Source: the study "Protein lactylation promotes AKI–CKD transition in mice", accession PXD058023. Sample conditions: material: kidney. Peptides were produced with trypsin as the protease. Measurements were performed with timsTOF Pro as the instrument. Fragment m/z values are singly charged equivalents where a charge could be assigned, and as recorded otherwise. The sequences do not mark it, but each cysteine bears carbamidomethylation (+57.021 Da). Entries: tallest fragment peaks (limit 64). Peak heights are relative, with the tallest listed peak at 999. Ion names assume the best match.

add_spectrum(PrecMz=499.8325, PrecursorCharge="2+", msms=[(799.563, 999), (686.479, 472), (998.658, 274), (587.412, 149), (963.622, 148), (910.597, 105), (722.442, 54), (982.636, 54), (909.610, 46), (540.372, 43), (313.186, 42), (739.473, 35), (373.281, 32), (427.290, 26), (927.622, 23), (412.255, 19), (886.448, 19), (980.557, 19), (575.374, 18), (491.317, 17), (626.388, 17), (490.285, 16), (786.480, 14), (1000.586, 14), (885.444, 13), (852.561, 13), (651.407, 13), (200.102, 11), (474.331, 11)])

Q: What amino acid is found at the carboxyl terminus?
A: Lysine (K)

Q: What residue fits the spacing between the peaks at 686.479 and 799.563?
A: The gap is 113.084, which matches leucine or isoleucine (L/I), residue mass 113.084.

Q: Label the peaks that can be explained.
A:
y3 +LIK	373.281
y4 +K(hib)	587.412
y5 +V	686.479
y6 +I	799.563
y7 +Q	927.622
b2 +AQ	200.102
b3 +I	313.186
b4 +V	412.255
b5 +K(hib)	626.388
b6 +L	739.473
b7 +I	852.561
y7-17	910.597
b6-17	722.442
precursor-17(2+)	491.317
precursor	998.658
internal IVK(hib)	427.290
internal IVK(hib)L	540.372

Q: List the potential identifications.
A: AQIVK(hib)LIK
Match confidence: fairly high
Could also be: n/a

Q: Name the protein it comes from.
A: Phospholipid-transporting ATPase IH (Atp11a, P98197), residues 808 to 815; it is shared, with other genes numbering 1.

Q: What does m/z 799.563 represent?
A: You are looking at y6 at m/z 799.563, which corresponds to the last 6 residues (IVKLIK), charge 1+.